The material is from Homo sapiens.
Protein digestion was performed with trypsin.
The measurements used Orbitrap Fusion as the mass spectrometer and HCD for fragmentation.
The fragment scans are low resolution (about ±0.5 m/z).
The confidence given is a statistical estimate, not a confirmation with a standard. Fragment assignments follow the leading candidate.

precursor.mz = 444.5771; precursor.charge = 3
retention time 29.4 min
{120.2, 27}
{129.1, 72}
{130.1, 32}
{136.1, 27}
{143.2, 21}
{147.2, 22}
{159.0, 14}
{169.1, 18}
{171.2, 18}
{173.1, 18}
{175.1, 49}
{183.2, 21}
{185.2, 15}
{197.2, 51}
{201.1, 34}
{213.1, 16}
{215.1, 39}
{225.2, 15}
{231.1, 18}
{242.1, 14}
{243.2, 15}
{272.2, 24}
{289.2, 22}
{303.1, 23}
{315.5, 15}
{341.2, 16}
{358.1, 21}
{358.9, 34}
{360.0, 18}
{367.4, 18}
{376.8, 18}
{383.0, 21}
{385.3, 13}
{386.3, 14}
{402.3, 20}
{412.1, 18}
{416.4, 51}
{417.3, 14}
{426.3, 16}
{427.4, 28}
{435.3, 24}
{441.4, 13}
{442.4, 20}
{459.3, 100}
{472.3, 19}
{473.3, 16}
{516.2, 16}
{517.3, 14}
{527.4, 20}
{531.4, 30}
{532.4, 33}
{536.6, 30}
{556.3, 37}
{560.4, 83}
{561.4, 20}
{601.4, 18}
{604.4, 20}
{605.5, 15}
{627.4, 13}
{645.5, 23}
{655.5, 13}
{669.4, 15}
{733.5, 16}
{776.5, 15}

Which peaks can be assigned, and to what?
{"y(1)": 175.1, "a(2)": 215.1, "b(2)-18": 225.2, "b(2)": 243.2, "y(2)": 303.1, "y(6)^2+": 367.4, "y(3)": 416.4, "y(3) isotope": 417.3, "y(5)": 604.4, "y(6)": 733.5}

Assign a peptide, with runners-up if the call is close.
ELQEVESTLKR [0.99]

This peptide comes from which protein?
Neugrin (NGRN, Q9NPE2), residues 49 to 59.

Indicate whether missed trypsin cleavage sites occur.
1 left uncut: after K10.

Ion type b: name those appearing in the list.
b2.